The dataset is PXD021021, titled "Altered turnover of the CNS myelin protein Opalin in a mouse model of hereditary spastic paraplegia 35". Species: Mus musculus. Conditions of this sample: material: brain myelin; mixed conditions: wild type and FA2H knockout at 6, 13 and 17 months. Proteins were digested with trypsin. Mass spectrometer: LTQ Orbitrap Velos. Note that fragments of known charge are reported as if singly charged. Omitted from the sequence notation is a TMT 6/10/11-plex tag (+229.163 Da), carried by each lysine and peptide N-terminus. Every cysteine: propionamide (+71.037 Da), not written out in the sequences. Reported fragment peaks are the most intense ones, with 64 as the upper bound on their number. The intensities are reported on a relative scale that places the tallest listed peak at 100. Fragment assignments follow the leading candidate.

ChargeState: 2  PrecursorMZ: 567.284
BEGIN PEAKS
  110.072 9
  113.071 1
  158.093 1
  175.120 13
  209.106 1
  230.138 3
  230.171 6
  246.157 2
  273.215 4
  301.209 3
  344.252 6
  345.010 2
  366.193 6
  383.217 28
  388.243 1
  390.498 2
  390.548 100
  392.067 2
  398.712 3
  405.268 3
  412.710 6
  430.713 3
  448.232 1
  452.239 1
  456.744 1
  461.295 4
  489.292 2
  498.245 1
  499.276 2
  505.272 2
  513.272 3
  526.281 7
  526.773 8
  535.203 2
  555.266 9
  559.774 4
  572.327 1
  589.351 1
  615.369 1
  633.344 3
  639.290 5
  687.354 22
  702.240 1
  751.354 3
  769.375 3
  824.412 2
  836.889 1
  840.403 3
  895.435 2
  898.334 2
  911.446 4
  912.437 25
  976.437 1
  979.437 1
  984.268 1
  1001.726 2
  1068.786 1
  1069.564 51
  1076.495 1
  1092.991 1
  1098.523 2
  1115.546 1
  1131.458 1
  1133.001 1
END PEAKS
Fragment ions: 110.072 is immonium H | 158.093 is y1-NH3 | 175.120 is y1 | 230.171 is whole tag | 246.157 is y2 | 273.215 is a1 | 301.209 is b1 | 366.193 is y3-NH3 | 383.217 is y3 | 388.243 is b2 | 461.295 is a3 | 489.292 is b3 | 498.245 is y4 | 572.327 is b4-CH4SO | 687.354 is b5-CH4SO | 751.354 is b5 | 824.412 is b6-CH4SO
Interpretation: ASTM(+15.99)DHAR
Estimated probability: 99%
Chemical formula: C42[13C]4H77N14[15N]O16S
Matched intensity: 28%
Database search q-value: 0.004
From protein: Myelin basic protein (Mbp, P04370)
Taxon: Mus musculus
Precursor neutral mass: 1132.553 Da
Order taken from the database: none